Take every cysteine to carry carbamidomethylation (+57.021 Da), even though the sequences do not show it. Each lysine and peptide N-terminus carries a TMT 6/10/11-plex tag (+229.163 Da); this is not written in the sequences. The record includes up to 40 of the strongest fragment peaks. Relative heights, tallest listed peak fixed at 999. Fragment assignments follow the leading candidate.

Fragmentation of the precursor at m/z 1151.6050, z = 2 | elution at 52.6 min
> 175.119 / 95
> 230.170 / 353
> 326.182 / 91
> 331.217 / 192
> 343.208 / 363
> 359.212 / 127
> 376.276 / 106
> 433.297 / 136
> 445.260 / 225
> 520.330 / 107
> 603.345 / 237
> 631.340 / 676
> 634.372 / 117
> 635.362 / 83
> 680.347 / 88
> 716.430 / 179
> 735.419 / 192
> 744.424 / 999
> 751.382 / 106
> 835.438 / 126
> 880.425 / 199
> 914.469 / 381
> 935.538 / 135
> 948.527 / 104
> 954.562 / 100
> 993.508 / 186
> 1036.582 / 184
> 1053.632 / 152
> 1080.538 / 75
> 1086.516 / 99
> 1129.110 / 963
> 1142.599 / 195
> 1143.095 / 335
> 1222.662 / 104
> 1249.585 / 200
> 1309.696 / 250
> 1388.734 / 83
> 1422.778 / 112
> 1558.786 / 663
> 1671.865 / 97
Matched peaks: 175.119 = y1, 343.208 = y3, 914.469 = y9, 1086.516 = y11, 1249.585 = y12, 1558.786 = y15, 1671.865 = y16, 331.217 = b1, 445.260 = b2, 631.340 = b3, 744.424 = b4, 954.562 = b6, 1053.632 = b7, 1388.734 = b10, 326.182 = y3-NH3, 603.345 = a3, 716.430 = a4, 1142.599 = parent-H2O(2+), 1143.095 = parent-NH3(2+), 230.170 = intact tag
Sequence: TNWLPLVYGDSNGLAEPAR - 99%
Modified residues: only the fixed ones | Elemental formula: C101[13C]4H161N26[15N]O31 | Theoretical neutral mass: 2301.1956 Da | Bond coverage: 10 of 18 | From protein: Type I-E CRISPR-associated protein Cse1/CasA (casA, A0ABX6NCD6) | Position in protein: 316-334 | Neutral mass: 2301.195 Da | Specificity: one end was not made by the enzyme

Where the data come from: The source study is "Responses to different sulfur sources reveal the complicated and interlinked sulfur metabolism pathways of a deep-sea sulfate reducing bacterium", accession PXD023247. Material from Oceanidesulfovibrio marinus was analysed. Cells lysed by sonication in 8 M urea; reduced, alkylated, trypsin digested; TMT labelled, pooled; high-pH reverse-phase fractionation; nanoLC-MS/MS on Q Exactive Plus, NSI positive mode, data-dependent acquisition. Experimental condition: run type: fraction series; strain: CS1; material: cells. Digestion protease: trypsin. The spectra come from Q Exactive Plus, and fragmentation was by HCD.